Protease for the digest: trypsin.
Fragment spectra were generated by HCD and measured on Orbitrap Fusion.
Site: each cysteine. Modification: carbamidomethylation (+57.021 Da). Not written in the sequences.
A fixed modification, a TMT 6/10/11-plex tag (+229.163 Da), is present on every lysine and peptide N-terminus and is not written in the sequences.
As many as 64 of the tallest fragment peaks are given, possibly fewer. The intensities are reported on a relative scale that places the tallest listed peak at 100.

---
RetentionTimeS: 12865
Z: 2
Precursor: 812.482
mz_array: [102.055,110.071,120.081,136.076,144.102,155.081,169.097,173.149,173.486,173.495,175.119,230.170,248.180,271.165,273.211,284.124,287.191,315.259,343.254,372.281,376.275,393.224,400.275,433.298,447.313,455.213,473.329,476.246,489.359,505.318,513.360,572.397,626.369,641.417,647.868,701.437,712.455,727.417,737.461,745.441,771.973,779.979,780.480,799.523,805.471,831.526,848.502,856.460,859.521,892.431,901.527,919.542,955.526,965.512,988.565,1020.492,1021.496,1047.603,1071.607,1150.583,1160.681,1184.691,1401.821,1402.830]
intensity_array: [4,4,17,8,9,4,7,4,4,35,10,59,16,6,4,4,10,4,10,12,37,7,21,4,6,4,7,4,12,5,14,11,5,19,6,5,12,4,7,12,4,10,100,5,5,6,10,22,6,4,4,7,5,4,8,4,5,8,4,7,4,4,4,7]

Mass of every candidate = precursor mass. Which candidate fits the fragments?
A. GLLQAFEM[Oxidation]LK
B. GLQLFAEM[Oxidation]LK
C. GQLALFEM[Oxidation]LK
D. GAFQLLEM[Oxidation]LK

A = GLLQAFEM[Oxidation]LK.

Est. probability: 0.99
Peak identities: 102.06 = E immonium; 120.08 = F immonium; 230.17 = intact tag; 287.19 = b_1; 372.28 = a_2; 376.28 = y_1; 400.28 = b_2; 489.36 = y_2; 513.36 = b_3; 572.40 = y_3-CH4SO; 641.42 = b_4; 701.44 = y_4-CH4SO; 712.46 = b_5; 780.48 = precursor-CH4SO++; 831.53 = a_6; 848.50 = y_5-CH4SO; 859.52 = b_6; 919.54 = y_6-CH4SO; 988.57 = b_7; 1047.60 = y_7-CH4SO; 1071.61 = b_8-CH4SO; 1160.68 = y_8-CH4SO; 1184.69 = b_9-CH4SO
Another precursor seems to contribute: LPADTEVVCAPPTAYIDFAR, charge 3, m/z 812.42; its peaks: 175.12 = y_1; 393.22 = y_3; 626.37 = b_4; 727.42 = b_5; 856.46 = b_6; 955.53 = b_7; 1150.58 = y_10